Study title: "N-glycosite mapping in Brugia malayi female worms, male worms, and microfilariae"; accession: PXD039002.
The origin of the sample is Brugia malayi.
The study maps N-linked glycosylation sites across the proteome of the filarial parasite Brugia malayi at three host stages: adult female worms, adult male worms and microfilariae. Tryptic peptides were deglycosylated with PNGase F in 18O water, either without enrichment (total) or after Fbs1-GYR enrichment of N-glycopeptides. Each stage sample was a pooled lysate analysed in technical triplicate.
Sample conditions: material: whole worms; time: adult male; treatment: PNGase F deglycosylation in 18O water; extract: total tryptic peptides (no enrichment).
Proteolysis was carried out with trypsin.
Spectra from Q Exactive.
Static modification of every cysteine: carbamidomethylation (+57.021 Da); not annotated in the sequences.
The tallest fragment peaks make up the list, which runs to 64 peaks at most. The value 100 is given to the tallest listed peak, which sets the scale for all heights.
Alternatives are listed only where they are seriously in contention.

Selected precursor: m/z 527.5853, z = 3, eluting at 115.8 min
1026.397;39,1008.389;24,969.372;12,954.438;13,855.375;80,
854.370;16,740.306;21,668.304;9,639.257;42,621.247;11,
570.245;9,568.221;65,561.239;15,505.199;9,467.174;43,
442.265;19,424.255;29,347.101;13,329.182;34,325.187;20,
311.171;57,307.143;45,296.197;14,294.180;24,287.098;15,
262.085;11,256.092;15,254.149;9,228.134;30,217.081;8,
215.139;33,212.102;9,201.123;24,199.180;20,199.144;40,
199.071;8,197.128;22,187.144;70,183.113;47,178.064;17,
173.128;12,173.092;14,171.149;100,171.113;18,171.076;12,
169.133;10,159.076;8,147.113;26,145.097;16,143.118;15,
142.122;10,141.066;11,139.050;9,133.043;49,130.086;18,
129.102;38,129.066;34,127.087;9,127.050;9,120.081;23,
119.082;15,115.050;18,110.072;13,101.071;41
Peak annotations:
147.11 → y1
307.14 → y2
467.17 → y3
568.22 → y4
639.26 → y5
740.31 → y6
969.37 → y9
1026.40 → y10
570.25 → y11++
129.07 → b2
228.13 → b3
329.18 → b4
442.27 → b5
129.10 → y1-H2O
130.09 → y1-NH3
621.25 → y5-H2O
1008.39 → y10-H2O
561.24 → y11-H2O++
668.30 → y13-H2O++
311.17 → b4-H2O
424.26 → b5-H2O
101.07 → a2
115.05 → internal GG
143.12 → internal AV-CO
145.10 → internal TA-CO
171.11 → internal AV
173.09 → internal TA
173.13 → internal VT-CO
183.11 → internal VT-H2O
187.14 → internal TI-CO
197.13 → internal TI-H2O
199.07 → internal DT-H2O
201.12 → internal VT
215.14 → internal TI
217.08 → internal DT
262.09 → internal TC
287.10 → internal GGGD
133.04 → C(cam) immonium
Likeliest peptide: GAVTIIGGGDTATCCK
How sure: very high
Runners-up: none close
Modified residues: only the fixed ones | Elemental formula: C63H109N19O24S2 | Theoretical neutral mass: 1579.7334 Da | Precursor mass error: +0.4 ppm | Intensity explained: 66% | Bonds covered: 12 of 15 | Taxon: Brugia malayi | Stretches of unproven order: G1-A2, G8-D10